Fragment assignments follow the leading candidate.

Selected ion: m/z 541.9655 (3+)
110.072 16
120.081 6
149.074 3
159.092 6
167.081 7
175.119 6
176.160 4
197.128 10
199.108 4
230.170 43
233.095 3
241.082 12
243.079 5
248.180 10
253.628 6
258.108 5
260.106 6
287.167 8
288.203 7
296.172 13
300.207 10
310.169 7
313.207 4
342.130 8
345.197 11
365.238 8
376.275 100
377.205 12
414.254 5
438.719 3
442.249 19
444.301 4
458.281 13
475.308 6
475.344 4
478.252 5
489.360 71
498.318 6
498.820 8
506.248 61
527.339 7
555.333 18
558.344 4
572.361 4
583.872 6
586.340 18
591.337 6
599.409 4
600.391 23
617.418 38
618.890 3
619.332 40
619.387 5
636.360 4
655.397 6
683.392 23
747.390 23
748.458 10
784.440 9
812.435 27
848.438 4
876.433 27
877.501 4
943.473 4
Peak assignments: y1 +K(+229.16) 376.275 | y2 +L 489.360 | y3 +Q 617.418 | y4 +M 748.458 | y5 +E 877.501 | b1 +(+229.16)-M(+15.99) 377.205 | b2 +E 506.248 | b3 +I 619.332 | b4 +Q 747.390 | b5 +E 876.433 | y3-H2O 599.409 | y3-NH3 600.391 | b2-CH4SO 442.249 | b3-CH4SO 555.333 | b4-CH4SO 683.392 | b6-CH4SO 943.473 | a2 478.252 | a3 591.337 | a5 848.438 | prec^2 812.435 | int(QE) 258.108 | int(MQ) 260.106 | tag ion 230.170
Likeliest peptide: (+229.16)-M(+15.99)EIQEMQLK(+229.16)
Certainty: toss-up
Runners-up: (+229.16)-M(+15.99)ELQEMQLK(+229.16) [toss-up]

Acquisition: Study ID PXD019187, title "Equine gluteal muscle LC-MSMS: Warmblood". The sample analysed here came from Equus caballus. The sample: strain: Warmblood; material: gluteus medius muscle; mixed groups: myofibrillar myopathy and control horses in one TMT10 set; extract: RIPA buffer protein extract, tryptic peptides. The peptides come from proteins digested with trypsin. The mass spectrometer was Q Exactive HF.